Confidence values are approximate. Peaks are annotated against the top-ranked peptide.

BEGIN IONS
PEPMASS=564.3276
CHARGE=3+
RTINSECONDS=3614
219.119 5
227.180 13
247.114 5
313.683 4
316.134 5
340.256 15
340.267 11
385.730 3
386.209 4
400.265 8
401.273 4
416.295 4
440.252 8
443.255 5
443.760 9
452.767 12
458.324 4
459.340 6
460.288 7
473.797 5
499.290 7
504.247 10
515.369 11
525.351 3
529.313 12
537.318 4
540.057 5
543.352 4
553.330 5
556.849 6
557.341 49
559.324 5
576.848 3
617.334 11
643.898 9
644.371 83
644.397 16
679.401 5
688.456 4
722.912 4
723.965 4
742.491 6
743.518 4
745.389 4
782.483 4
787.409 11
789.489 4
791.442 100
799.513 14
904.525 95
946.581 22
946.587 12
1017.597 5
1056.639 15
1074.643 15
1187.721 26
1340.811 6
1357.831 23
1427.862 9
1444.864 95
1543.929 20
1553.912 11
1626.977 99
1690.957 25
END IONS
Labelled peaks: {"y3": 416.295, "y4": 515.369, "y6": 742.491, "y7": 799.513, "y7^2": 400.265, "y8": 946.581, "y8^2": 473.797, "y9": 1074.643, "y10": 1187.721, "y11^2": 643.898, "y12": 1357.831, "y13": 1444.864, "y14": 1543.929, "b2": 247.114, "b5": 504.247, "b6": 617.334, "b7": 745.389, "y7-NH3": 782.483, "y9-NH3^2": 529.313, "y12-NH3": 1340.811, "b3-H2O": 316.134, "b5-CH4SO": 440.252, "b6-CH4SO": 553.330, "a2": 219.119, "p": 1690.957}
Call: M[+15.9949]VSAVLQFGNIVLKR
Chance of being right: 99%
PTMs: oxidation on M1; Elemental formula: C76H131N21O20S; Calculated mass: 1689.9600 Da; Precursor error: +0.6 ppm; Bond coverage: 11 of 14; Protein's organism: Bos taurus; Residues whose order the peaks leave open: N10-I11, L13-R15

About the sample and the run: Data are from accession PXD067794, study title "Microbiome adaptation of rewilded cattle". The analysed material came from Bos taurus. Sample conditions: material: feces; setting: rewilded free-ranging herd, forest and coastal foraging; extract: microbial cell protein, in-gel tryptic digest. The peptides result from digestion with trypsin. MS/MS acquired on timsTOF Pro.